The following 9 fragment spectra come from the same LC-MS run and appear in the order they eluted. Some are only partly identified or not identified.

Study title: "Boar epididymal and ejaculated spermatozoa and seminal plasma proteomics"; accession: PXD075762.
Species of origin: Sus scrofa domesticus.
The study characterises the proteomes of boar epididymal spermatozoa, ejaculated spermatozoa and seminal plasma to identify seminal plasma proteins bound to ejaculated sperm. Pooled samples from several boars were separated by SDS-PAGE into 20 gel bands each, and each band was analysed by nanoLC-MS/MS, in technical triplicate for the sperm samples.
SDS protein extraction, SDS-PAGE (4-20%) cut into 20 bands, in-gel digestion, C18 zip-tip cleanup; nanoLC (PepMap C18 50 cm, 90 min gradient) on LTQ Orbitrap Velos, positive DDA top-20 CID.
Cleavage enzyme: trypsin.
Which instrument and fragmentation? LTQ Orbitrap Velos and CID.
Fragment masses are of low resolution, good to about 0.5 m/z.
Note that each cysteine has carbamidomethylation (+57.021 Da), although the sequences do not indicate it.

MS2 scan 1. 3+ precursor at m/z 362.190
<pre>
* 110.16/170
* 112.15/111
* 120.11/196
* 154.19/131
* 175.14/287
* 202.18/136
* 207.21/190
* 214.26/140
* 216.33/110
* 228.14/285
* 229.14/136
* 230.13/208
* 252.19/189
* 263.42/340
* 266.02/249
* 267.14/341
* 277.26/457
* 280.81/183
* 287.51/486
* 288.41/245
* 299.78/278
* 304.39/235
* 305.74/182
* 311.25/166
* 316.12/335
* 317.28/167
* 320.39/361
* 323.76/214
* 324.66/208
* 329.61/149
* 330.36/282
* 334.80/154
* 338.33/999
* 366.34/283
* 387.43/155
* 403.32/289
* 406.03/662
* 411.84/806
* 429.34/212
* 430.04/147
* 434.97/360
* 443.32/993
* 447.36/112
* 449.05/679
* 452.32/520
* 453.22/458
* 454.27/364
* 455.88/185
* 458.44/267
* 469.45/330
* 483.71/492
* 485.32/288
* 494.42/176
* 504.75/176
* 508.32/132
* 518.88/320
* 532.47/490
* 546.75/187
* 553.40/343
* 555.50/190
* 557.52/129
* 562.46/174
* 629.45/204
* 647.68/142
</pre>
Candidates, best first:
1. FRVETNYR 90%
Modified residues: none; Bonds covered: 6 of 7; Protein: Uncharacterized protein (A0A8D1VN51); Organism: Sus scrofa; Order not fixed by the main ion series: R2-V3
Labelled peaks:
<pre>
* 110.16/170 <?>
* 112.15/111 <?>
* 120.11/196 <?>
* 154.19/131 <?>
* 175.14/287 <y(1)>
* 202.18/136 <b(3)++>
* 207.21/190 <?>
* 214.26/140 <?>
* 216.33/110 <?>
* 228.14/285 <?>
* 229.14/136 <?>
* 230.13/208 <?>
* 252.19/189 <?>
* 263.42/340 <?>
* 266.02/249 <?>
* 267.14/341 <b(4)++>
* 277.26/457 <y(4)++>
* 280.81/183 <?>
* 287.51/486 <?>
* 288.41/245 <?>
* 299.78/278 <?>
* 304.39/235 <?>
* 305.74/182 <?>
* 311.25/166 <?>
* 316.12/335 <?>
* 317.28/167 <?>
* 320.39/361 <?>
* 323.76/214 <?>
* 324.66/208 <?>
* 329.61/149 <?>
* 330.36/282 <?>
* 334.80/154 <?>
* 338.33/999 <y(2)>
* 366.34/283 <?>
* 387.43/155 <?>
* 403.32/289 <b(3)>
* 406.03/662 <?>
* 411.84/806 <?>
* 429.34/212 <?>
* 430.04/147 <?>
* 434.97/360 <?>
* 443.32/993 <?>
* 447.36/112 <?>
* 449.05/679 <?>
* 452.32/520 <y(3)>
* 453.22/458 <?>
* 454.27/364 <?>
* 455.88/185 <b(7)++>
* 458.44/267 <?>
* 469.45/330 <y(7)++>
* 483.71/492 <?>
* 485.32/288 <?>
* 494.42/176 <?>
* 504.75/176 <?>
* 508.32/132 <?>
* 518.88/320 <?>
* 532.47/490 <b(4)>
* 546.75/187 <?>
* 553.40/343 <y(4)>
* 555.50/190 <?>
* 557.52/129 <?>
* 562.46/174 <?>
* 629.45/204 <?>
* 647.68/142 <?>
</pre>

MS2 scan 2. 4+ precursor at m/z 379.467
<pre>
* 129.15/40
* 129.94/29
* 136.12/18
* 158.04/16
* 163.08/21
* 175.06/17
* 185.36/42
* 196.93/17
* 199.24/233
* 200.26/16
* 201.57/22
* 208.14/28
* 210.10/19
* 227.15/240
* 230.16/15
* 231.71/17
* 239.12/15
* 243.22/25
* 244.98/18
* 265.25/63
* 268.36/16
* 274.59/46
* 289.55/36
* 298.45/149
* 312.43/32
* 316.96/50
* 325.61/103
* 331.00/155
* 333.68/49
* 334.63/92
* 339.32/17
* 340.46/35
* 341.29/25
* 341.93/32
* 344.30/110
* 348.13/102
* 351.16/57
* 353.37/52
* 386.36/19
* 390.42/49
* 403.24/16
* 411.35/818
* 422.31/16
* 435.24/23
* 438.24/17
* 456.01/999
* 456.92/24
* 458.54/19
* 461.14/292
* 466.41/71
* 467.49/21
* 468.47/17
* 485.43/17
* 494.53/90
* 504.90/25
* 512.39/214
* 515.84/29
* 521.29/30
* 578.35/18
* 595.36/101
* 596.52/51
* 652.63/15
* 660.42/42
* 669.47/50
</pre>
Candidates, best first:
1. GAAGLPGVAGAPGLPGPR 40%
Labelled peaks:
<pre>
* 129.15/40 <b(2)>
* 129.94/29 <?>
* 136.12/18 <?>
* 158.04/16 <?>
* 163.08/21 <?>
* 175.06/17 <?>
* 185.36/42 <?>
* 196.93/17 <?>
* 199.24/233 <?>
* 200.26/16 <?>
* 201.57/22 <?>
* 208.14/28 <?>
* 210.10/19 <?>
* 227.15/240 <?>
* 230.16/15 <?>
* 231.71/17 <?>
* 239.12/15 <?>
* 243.22/25 <?>
* 244.98/18 <?>
* 265.25/63 <?>
* 268.36/16 <?>
* 274.59/46 <?>
* 289.55/36 <?>
* 298.45/149 <?>
* 312.43/32 <?>
* 316.96/50 <?>
* 325.61/103 <?>
* 331.00/155 <?>
* 333.68/49 <?>
* 334.63/92 <?>
* 339.32/17 <?>
* 340.46/35 <?>
* 341.29/25 <?>
* 341.93/32 <?>
* 344.30/110 <?>
* 348.13/102 <b(9)++>
* 351.16/57 <?>
* 353.37/52 <?>
* 386.36/19 <?>
* 390.42/49 <?>
* 403.24/16 <?>
* 411.35/818 <y(9)++>
* 422.31/16 <?>
* 435.24/23 <?>
* 438.24/17 <?>
* 456.01/999 <?>
* 456.92/24 <?>
* 458.54/19 <?>
* 461.14/292 <?>
* 466.41/71 <?>
* 467.49/21 <?>
* 468.47/17 <?>
* 485.43/17 <?>
* 494.53/90 <?>
* 504.90/25 <?>
* 512.39/214 <?>
* 515.84/29 <?>
* 521.29/30 <y(5)-H2O>
* 578.35/18 <?>
* 595.36/101 <a(8)>
* 596.52/51 <?>
* 652.63/15 <?>
* 660.42/42 <?>
* 669.47/50 <?>
</pre>

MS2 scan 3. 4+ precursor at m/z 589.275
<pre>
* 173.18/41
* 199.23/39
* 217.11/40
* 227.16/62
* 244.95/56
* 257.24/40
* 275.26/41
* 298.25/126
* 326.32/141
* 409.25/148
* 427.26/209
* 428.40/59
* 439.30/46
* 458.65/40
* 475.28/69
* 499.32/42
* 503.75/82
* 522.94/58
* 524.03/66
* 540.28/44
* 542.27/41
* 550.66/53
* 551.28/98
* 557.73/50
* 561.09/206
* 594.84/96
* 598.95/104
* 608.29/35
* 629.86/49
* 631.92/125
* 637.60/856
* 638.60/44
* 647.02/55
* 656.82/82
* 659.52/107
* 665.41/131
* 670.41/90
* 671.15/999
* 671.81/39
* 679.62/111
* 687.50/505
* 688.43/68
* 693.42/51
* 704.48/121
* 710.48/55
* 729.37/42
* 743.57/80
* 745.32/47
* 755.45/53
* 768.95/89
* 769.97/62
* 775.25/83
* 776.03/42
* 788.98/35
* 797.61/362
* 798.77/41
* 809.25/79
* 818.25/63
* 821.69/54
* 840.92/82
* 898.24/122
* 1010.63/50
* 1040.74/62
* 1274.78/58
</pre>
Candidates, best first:
1. EDVTDNSGYVSGYKGAGTYDKK 90%
Modified residues: none; Bonds covered: 9 of 21; Protein: Tubulin polymerization promoting protein family member 2 (TPPP2, A0A8D0QLY7); Organism: Sus scrofa; Order not fixed by the main ion series: E1-D2, T4-D5, S11-D20
Labelled peaks:
<pre>
* 173.18/41 <?>
* 199.23/39 <?>
* 217.11/40 <a(2)>
* 227.16/62 <b(2)-H2O>
* 244.95/56 <b(2)>
* 257.24/40 <y(2)-H2O>
* 275.26/41 <y(2)>
* 298.25/126 <?>
* 326.32/141 <?>
* 409.25/148 <?>
* 427.26/209 <b(4)-H2O>
* 428.40/59 <b(4)-H2O isotope>
* 439.30/46 <?>
* 458.65/40 <?>
* 475.28/69 <?>
* 499.32/42 <?>
* 503.75/82 <?>
* 522.94/58 <?>
* 524.03/66 <?>
* 540.28/44 <?>
* 542.27/41 <b(5)-H2O>
* 550.66/53 <?>
* 551.28/98 <?>
* 557.73/50 <?>
* 561.09/206 <y(16)+++>
* 594.84/96 <?>
* 598.95/104 <y(17)+++>
* 608.29/35 <?>
* 629.86/49 <?>
* 631.92/125 <?>
* 637.60/856 <y(18)+++ or y(12)++>
* 638.60/44 <?>
* 647.02/55 <?>
* 656.82/82 <?>
* 659.52/107 <?>
* 665.41/131 <?>
* 670.41/90 <?>
* 671.15/999 <y(19)+++>
* 671.81/39 <?>
* 679.62/111 <?>
* 687.50/505 <y(13)++>
* 688.43/68 <?>
* 693.42/51 <y(6)-H2O>
* 704.48/121 <?>
* 710.48/55 <?>
* 729.37/42 <?>
* 743.57/80 <?>
* 745.32/47 <?>
* 755.45/53 <?>
* 768.95/89 <y(14)++>
* 769.97/62 <?>
* 775.25/83 <?>
* 776.03/42 <?>
* 788.98/35 <?>
* 797.61/362 <y(15)++>
* 798.77/41 <?>
* 809.25/79 <?>
* 818.25/63 <b(8)>
* 821.69/54 <?>
* 840.92/82 <y(16)++>
* 898.24/122 <y(17)++>
* 1010.63/50 <?>
* 1040.74/62 <b(20)++>
* 1274.78/58 <y(12)>
</pre>

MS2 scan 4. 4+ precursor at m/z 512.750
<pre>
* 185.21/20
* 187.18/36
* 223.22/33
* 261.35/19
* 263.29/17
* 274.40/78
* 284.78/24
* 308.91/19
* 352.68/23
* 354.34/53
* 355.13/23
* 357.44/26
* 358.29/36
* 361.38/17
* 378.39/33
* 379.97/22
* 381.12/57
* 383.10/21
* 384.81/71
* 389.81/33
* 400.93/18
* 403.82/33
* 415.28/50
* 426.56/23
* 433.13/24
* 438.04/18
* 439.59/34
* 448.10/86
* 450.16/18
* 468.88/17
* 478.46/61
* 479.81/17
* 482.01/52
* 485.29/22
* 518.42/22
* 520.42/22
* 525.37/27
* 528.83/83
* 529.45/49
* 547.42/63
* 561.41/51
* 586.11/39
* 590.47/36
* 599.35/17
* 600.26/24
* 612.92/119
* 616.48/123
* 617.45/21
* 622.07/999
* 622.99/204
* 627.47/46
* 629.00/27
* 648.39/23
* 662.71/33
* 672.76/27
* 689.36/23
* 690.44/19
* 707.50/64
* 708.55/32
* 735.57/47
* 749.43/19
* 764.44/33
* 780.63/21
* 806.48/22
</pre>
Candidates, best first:
1. ALM[+15.9949]TNCVWTIEM[+15.9949]KPGHK 98%
Modified residues: oxidation on M3 and oxidation on M12; Bonds covered: 5 of 16; Protein: Seminal plasma sperm motility inhibitor/spermadhesin AQN-3-like protein (SPMI, A0A4X1SFT7); Organism: Sus scrofa; Order not fixed by the main ion series: A1-L2, M3-T4, N5-C6, T9-K17
Labelled peaks:
<pre>
* 185.21/20 <b(2)>
* 187.18/36 <?>
* 223.22/33 <?>
* 261.35/19 <?>
* 263.29/17 <?>
* 274.40/78 <?>
* 284.78/24 <?>
* 308.91/19 <?>
* 352.68/23 <?>
* 354.34/53 <?>
* 355.13/23 <?>
* 357.44/26 <?>
* 358.29/36 <?>
* 361.38/17 <?>
* 378.39/33 <?>
* 379.97/22 <?>
* 381.12/57 <?>
* 383.10/21 <?>
* 384.81/71 <?>
* 389.81/33 <?>
* 400.93/18 <?>
* 403.82/33 <?>
* 415.28/50 <?>
* 426.56/23 <?>
* 433.13/24 <b(4)>
* 438.04/18 <?>
* 439.59/34 <?>
* 448.10/86 <y(11)+++>
* 450.16/18 <?>
* 468.88/17 <?>
* 478.46/61 <?>
* 479.81/17 <?>
* 482.01/52 <?>
* 485.29/22 <?>
* 518.42/22 <?>
* 520.42/22 <?>
* 525.37/27 <?>
* 528.83/83 <y(9)++>
* 529.45/49 <?>
* 547.42/63 <?>
* 561.41/51 <?>
* 586.11/39 <?>
* 590.47/36 <?>
* 599.35/17 <?>
* 600.26/24 <?>
* 612.92/119 <y(10)-H2O++>
* 616.48/123 <?>
* 617.45/21 <?>
* 622.07/999 <y(10)++>
* 622.99/204 <?>
* 627.47/46 <?>
* 629.00/27 <?>
* 648.39/23 <?>
* 662.71/33 <?>
* 672.76/27 <?>
* 689.36/23 <?>
* 690.44/19 <?>
* 707.50/64 <?>
* 708.55/32 <?>
* 735.57/47 <?>
* 749.43/19 <?>
* 764.44/33 <?>
* 780.63/21 <?>
* 806.48/22 <?>
</pre>

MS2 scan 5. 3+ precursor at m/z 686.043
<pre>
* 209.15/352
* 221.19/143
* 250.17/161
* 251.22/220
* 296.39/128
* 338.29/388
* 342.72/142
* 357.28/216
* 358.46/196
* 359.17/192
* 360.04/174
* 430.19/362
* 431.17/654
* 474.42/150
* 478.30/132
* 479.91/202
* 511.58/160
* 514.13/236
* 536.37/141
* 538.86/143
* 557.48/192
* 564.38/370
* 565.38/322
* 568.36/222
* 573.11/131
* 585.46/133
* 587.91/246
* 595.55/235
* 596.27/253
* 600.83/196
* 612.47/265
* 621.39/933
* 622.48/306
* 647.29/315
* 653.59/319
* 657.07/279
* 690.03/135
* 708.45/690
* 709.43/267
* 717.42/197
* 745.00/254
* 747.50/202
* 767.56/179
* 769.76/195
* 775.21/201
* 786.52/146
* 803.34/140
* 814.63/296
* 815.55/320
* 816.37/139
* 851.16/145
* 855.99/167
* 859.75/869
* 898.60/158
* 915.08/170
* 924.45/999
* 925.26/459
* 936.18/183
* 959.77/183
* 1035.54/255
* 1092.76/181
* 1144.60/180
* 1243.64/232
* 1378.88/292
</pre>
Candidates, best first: unassigned

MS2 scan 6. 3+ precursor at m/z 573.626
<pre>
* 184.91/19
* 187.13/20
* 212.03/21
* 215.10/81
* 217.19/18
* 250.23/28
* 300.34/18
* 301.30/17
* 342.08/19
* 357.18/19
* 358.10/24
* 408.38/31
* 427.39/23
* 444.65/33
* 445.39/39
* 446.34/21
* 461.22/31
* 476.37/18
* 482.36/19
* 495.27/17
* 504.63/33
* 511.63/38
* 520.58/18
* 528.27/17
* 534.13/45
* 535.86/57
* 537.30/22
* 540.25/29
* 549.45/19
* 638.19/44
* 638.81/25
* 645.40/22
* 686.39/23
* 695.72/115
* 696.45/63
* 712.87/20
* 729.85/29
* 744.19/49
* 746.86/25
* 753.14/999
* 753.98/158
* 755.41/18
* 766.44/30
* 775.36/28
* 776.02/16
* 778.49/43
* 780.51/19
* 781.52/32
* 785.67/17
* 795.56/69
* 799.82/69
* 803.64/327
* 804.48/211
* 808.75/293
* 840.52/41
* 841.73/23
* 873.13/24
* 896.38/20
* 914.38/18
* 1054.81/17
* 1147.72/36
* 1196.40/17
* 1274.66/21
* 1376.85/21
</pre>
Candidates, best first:
1. LTDDYGTIFTYKGPK 99%
Modified residues: none; Bonds covered: 6 of 14; Order not fixed by the main ion series: Y5-T7, F9-K15
Labelled peaks:
<pre>
* 184.91/19 <?>
* 187.13/20 <?>
* 212.03/21 <?>
* 215.10/81 <b(2)>
* 217.19/18 <?>
* 250.23/28 <?>
* 300.34/18 <?>
* 301.30/17 <?>
* 342.08/19 <?>
* 357.18/19 <?>
* 358.10/24 <?>
* 408.38/31 <?>
* 427.39/23 <b(4)-H2O>
* 444.65/33 <?>
* 445.39/39 <b(4)>
* 446.34/21 <?>
* 461.22/31 <?>
* 476.37/18 <?>
* 482.36/19 <?>
* 495.27/17 <?>
* 504.63/33 <?>
* 511.63/38 <?>
* 520.58/18 <?>
* 528.27/17 <?>
* 534.13/45 <?>
* 535.86/57 <?>
* 537.30/22 <?>
* 540.25/29 <?>
* 549.45/19 <?>
* 638.19/44 <y(11)++>
* 638.81/25 <?>
* 645.40/22 <?>
* 686.39/23 <y(12)-H2O++>
* 695.72/115 <y(12)++>
* 696.45/63 <?>
* 712.87/20 <?>
* 729.85/29 <?>
* 744.19/49 <?>
* 746.86/25 <?>
* 753.14/999 <y(13)++>
* 753.98/158 <?>
* 755.41/18 <?>
* 766.44/30 <b(7)>
* 775.36/28 <?>
* 776.02/16 <?>
* 778.49/43 <?>
* 780.51/19 <?>
* 781.52/32 <?>
* 785.67/17 <?>
* 795.56/69 <?>
* 799.82/69 <?>
* 803.64/327 <y(14)++>
* 804.48/211 <?>
* 808.75/293 <?>
* 840.52/41 <y(7)>
* 841.73/23 <?>
* 873.13/24 <?>
* 896.38/20 <?>
* 914.38/18 <?>
* 1054.81/17 <?>
* 1147.72/36 <?>
* 1196.40/17 <?>
* 1274.66/21 <y(11)>
* 1376.85/21 <?>
</pre>

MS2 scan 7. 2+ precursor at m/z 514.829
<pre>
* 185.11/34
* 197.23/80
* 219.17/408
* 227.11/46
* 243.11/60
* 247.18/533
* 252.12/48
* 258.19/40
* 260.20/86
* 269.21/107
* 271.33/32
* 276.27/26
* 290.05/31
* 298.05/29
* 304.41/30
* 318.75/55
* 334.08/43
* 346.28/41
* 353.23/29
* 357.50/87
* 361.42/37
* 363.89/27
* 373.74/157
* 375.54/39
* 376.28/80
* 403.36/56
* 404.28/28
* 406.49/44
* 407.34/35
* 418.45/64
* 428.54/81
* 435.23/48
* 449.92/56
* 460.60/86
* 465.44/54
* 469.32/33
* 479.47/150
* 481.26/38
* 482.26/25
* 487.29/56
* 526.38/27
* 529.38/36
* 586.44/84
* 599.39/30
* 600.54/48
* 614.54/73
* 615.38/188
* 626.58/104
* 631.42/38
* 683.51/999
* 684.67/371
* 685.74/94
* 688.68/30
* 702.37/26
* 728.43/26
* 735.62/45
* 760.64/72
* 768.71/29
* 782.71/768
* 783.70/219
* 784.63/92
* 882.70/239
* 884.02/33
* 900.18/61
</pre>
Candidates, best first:
1. VFVGPVGLIK 99%
Modified residues: none; Bonds covered: 7 of 9; Order not fixed by the main ion series: V1-F2, G7-L8
Labelled peaks:
<pre>
* 185.11/34 <?>
* 197.23/80 <?>
* 219.17/408 <a(2)>
* 227.11/46 <?>
* 243.11/60 <?>
* 247.18/533 <b(2)>
* 252.12/48 <?>
* 258.19/40 <?>
* 260.20/86 <y(2)>
* 269.21/107 <?>
* 271.33/32 <?>
* 276.27/26 <?>
* 290.05/31 <?>
* 298.05/29 <?>
* 304.41/30 <?>
* 318.75/55 <?>
* 334.08/43 <?>
* 346.28/41 <b(3)>
* 353.23/29 <?>
* 357.50/87 <?>
* 361.42/37 <?>
* 363.89/27 <?>
* 373.74/157 <?>
* 375.54/39 <?>
* 376.28/80 <?>
* 403.36/56 <b(4)>
* 404.28/28 <?>
* 406.49/44 <?>
* 407.34/35 <?>
* 418.45/64 <?>
* 428.54/81 <?>
* 435.23/48 <?>
* 449.92/56 <?>
* 460.60/86 <?>
* 465.44/54 <?>
* 469.32/33 <?>
* 479.47/150 <?>
* 481.26/38 <?>
* 482.26/25 <?>
* 487.29/56 <?>
* 526.38/27 <?>
* 529.38/36 <y(5)>
* 586.44/84 <?>
* 599.39/30 <b(6)>
* 600.54/48 <?>
* 614.54/73 <?>
* 615.38/188 <?>
* 626.58/104 <y(6)>
* 631.42/38 <?>
* 683.51/999 <y(7)>
* 684.67/371 <y(7) isotope>
* 685.74/94 <?>
* 688.68/30 <?>
* 702.37/26 <?>
* 728.43/26 <?>
* 735.62/45 <?>
* 760.64/72 <?>
* 768.71/29 <?>
* 782.71/768 <y(8)>
* 783.70/219 <y(8) isotope>
* 784.63/92 <?>
* 882.70/239 <b(9)>
* 884.02/33 <?>
* 900.18/61 <?>
</pre>

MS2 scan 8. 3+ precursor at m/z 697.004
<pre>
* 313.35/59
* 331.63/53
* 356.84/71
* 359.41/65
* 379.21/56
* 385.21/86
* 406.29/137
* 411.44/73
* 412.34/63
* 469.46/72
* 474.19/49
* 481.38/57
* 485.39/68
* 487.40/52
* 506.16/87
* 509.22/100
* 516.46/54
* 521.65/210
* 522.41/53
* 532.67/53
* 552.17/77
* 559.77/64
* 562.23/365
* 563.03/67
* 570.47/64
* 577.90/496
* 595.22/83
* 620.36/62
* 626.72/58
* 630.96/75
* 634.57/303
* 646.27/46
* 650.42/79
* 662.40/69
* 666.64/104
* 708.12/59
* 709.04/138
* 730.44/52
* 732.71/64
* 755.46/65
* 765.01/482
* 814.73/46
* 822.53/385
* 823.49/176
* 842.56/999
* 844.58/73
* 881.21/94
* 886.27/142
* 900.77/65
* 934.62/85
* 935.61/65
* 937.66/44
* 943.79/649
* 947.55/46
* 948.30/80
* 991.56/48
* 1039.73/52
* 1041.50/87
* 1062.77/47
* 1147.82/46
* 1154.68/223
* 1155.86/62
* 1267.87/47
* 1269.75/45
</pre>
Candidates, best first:
1. DSGHPASPYEIIFLRDSQG 90%
Modified residues: none; Bonds covered: 6 of 18; Order not fixed by the main ion series: D1-E10, L14-R15, D16-S17, Q18-G19
Labelled peaks:
<pre>
* 313.35/59 <?>
* 331.63/53 <?>
* 356.84/71 <?>
* 359.41/65 <?>
* 379.21/56 <b(4)-H2O>
* 385.21/86 <?>
* 406.29/137 <y(4)>
* 411.44/73 <?>
* 412.34/63 <?>
* 469.46/72 <?>
* 474.19/49 <?>
* 481.38/57 <?>
* 485.39/68 <?>
* 487.40/52 <?>
* 506.16/87 <?>
* 509.22/100 <?>
* 516.46/54 <?>
* 521.65/210 <b(10)++>
* 522.41/53 <?>
* 532.67/53 <?>
* 552.17/77 <?>
* 559.77/64 <?>
* 562.23/365 <y(5) or b(15)+++>
* 563.03/67 <?>
* 570.47/64 <?>
* 577.90/496 <b(11)++>
* 595.22/83 <?>
* 620.36/62 <?>
* 626.72/58 <?>
* 630.96/75 <?>
* 634.57/303 <b(12)++>
* 646.27/46 <?>
* 650.42/79 <?>
* 662.40/69 <?>
* 666.64/104 <?>
* 708.12/59 <b(13)++>
* 709.04/138 <?>
* 730.44/52 <?>
* 732.71/64 <?>
* 755.46/65 <?>
* 765.01/482 <?>
* 814.73/46 <?>
* 822.53/385 <y(7)>
* 823.49/176 <y(7) isotope>
* 842.56/999 <b(15)++>
* 844.58/73 <?>
* 881.21/94 <?>
* 886.27/142 <?>
* 900.77/65 <?>
* 934.62/85 <b(17)-H2O++>
* 935.61/65 <?>
* 937.66/44 <?>
* 943.79/649 <b(17)++>
* 947.55/46 <?>
* 948.30/80 <?>
* 991.56/48 <?>
* 1039.73/52 <?>
* 1041.50/87 <b(10)>
* 1062.77/47 <?>
* 1147.82/46 <?>
* 1154.68/223 <b(11)>
* 1155.86/62 <b(11) isotope>
* 1267.87/47 <?>
* 1269.75/45 <?>
</pre>

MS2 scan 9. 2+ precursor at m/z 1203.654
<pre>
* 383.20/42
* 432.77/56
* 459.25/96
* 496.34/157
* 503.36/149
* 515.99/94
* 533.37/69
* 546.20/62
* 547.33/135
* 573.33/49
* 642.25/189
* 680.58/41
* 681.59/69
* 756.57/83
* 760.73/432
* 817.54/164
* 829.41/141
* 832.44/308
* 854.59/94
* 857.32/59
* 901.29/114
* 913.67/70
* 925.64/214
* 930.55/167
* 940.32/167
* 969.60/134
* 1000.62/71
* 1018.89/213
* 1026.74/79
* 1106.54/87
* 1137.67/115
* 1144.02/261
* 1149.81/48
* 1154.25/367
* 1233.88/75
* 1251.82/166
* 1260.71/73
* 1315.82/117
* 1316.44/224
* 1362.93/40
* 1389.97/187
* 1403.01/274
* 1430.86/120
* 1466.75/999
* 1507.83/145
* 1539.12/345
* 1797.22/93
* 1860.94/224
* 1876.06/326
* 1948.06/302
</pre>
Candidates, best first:
1. TPFISPLLASQSM[+15.9949]SIGTQIGTLK 90%
Modified residues: oxidation on M13; Bonds covered: 10 of 22; Order not fixed by the main ion series: T1-I4, P6-L7, L8-A9, S10-Q11, S12-M13, T17-Q18, I19-K23
Labelled peaks:
<pre>
* 383.20/42 <?>
* 432.77/56 <?>
* 459.25/96 <b(4)>
* 496.34/157 <?>
* 503.36/149 <?>
* 515.99/94 <?>
* 533.37/69 <?>
* 546.20/62 <b(5)>
* 547.33/135 <?>
* 573.33/49 <?>
* 642.25/189 <?>
* 680.58/41 <?>
* 681.59/69 <y(13)-H2O++>
* 756.57/83 <b(7)>
* 760.73/432 <y(7)>
* 817.54/164 <y(8)>
* 829.41/141 <?>
* 832.44/308 <?>
* 854.59/94 <?>
* 857.32/59 <?>
* 901.29/114 <?>
* 913.67/70 <y(9)-NH3>
* 925.64/214 <?>
* 930.55/167 <y(9)>
* 940.32/167 <b(9)>
* 969.60/134 <?>
* 1000.62/71 <y(10)-NH3>
* 1018.89/213 <?>
* 1026.74/79 <?>
* 1106.54/87 <?>
* 1137.67/115 <b(11)-H2O>
* 1144.02/261 <?>
* 1149.81/48 <?>
* 1154.25/367 <?>
* 1233.88/75 <y(12)-H2O>
* 1251.82/166 <y(12)>
* 1260.71/73 <?>
* 1315.82/117 <?>
* 1316.44/224 <?>
* 1362.93/40 <y(13)-NH3>
* 1389.97/187 <b(13)>
* 1403.01/274 <?>
* 1430.86/120 <?>
* 1466.75/999 <y(14)>
* 1507.83/145 <?>
* 1539.12/345 <?>
* 1797.22/93 <?>
* 1860.94/224 <y(18)>
* 1876.06/326 <b(18)>
* 1948.06/302 <y(19)>
</pre>